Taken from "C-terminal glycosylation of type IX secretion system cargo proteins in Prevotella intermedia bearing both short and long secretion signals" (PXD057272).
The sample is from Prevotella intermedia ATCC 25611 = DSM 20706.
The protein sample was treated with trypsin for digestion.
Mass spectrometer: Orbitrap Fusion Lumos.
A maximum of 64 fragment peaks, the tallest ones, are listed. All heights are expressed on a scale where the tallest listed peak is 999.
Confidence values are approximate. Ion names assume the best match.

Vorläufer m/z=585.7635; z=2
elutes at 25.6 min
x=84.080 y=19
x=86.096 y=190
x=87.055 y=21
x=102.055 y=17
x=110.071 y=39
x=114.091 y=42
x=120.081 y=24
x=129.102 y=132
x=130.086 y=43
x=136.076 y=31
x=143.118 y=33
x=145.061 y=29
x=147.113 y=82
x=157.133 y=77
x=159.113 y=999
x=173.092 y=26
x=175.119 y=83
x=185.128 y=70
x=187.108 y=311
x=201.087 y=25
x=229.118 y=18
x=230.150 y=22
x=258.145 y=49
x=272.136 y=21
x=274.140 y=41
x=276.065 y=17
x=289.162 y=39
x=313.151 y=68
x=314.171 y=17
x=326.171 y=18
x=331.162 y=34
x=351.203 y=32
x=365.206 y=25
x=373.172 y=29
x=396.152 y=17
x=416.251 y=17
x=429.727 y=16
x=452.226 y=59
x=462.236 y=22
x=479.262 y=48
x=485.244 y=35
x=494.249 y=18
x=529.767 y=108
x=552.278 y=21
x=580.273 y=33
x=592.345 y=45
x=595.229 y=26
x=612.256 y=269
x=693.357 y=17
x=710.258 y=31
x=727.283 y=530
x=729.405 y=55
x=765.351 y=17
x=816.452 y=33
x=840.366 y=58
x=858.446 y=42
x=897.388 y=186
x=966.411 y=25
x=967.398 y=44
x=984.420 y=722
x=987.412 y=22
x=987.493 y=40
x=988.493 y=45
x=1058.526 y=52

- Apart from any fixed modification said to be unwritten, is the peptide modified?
  Yes, the peptide carries carbamidomethylation on C7.

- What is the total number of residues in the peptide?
  Its length is 10 residues.

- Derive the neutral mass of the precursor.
  1169.512 Da, found by subtracting 1.00728 from the m/z and multiplying the difference by 2.

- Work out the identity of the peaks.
  y1 175.119; y2 289.162; y3 452.226; y4 612.256; y5 727.283; y6 840.366; y7 897.388; y8 984.420; b2 187.108; b3 274.140; b4 331.162; y2-NH3 272.136; y4-NH3 595.229; y5-NH3 710.258; y8-H2O 966.411; y8-NH3 967.398; b4-H2O 313.151; a2 159.113; int. SG 145.061; int. ID 229.118; int. SGI 258.145; int. DC(cam) 276.065; int. SGID 373.172; Imm-L/I 86.096; Imm-N 87.055; Imm-Y 136.076

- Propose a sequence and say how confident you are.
  SVSGIDC(cam)YNR
Confidence in the match: 99%
Next best: none

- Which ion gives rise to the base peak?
  You are looking at a2 at m/z 159.113, which corresponds to the first 2 residues (SV), charge 1+, minus CO.

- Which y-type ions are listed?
  y1, y2, y3, y4, y5, y6, y7 and y8.